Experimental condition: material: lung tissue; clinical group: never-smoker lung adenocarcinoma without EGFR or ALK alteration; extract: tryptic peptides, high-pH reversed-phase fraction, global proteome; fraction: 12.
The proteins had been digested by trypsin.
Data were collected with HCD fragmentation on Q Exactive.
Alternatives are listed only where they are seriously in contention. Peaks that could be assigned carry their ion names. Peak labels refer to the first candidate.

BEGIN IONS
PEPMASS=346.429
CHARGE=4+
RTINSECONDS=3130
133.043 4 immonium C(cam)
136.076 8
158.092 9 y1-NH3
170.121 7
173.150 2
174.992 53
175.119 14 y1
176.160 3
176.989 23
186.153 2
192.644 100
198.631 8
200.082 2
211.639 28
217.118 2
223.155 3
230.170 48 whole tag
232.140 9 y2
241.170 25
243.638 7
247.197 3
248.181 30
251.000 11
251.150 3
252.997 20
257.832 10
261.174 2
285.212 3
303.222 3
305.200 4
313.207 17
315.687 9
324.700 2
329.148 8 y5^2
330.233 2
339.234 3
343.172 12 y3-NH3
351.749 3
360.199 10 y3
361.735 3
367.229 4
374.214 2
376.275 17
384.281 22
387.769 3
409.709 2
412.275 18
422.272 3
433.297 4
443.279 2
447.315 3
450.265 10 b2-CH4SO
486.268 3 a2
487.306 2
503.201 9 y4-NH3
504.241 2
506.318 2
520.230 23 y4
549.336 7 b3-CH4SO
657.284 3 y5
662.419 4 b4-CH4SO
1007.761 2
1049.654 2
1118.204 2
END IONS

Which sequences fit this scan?
1. [TMT6plex]-M[Oxidation]HVLHC[Carbamidomethyl]QGR (0.99)

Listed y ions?
y1, y2, y3, y4 and y5.

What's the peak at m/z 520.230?
The peak at m/z 520.230 comes from y4, that is, the last 4 residues (CQGR), charge 1+.

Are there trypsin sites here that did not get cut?
No missed cleavages.